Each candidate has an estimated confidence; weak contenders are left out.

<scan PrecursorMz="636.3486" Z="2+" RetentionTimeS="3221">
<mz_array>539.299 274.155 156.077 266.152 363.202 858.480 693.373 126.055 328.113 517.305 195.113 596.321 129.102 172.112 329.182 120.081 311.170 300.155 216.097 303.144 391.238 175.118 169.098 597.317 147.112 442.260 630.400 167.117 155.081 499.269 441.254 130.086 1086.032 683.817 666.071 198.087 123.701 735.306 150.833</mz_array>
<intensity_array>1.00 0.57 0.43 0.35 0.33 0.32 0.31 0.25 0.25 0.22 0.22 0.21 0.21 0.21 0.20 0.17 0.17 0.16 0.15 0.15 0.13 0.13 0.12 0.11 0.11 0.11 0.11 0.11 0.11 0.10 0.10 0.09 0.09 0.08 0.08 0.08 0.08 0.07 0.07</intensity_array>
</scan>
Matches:
- NTIIHPPPVFH (99%)
Molecular formula: C61H90N16O14 | Precursor mass error: +0.3 ppm | Explained intensity: 27% | Backbone bonds with an ion: 8 of 10 | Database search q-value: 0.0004 | From protein: GPI anchored protein, putative (NFIA_106410, A1CX01) | Precursor neutral mass: 1270.683 Da | Cleavage: one end was not made by the enzyme | Order not fixed by the main ion series: N1-T2, P8-V9
Matched peaks: 156.077 [y1], 303.144 [y2], 499.269 [y4], 596.321 [y5], 693.373 [y6], 216.097 [b2], 329.182 [b3], 442.260 [b4], 198.087 [b2-H2O], 311.170 [b3-H2O], 120.081 [F immonium]

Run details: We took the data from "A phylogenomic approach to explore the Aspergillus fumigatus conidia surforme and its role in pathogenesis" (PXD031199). Sample details: material: conidial surface peptides (trypsin shaving); medium: potato dextrose agar. The digest was prepared with trypsin. The instrument used was Q Exactive HF.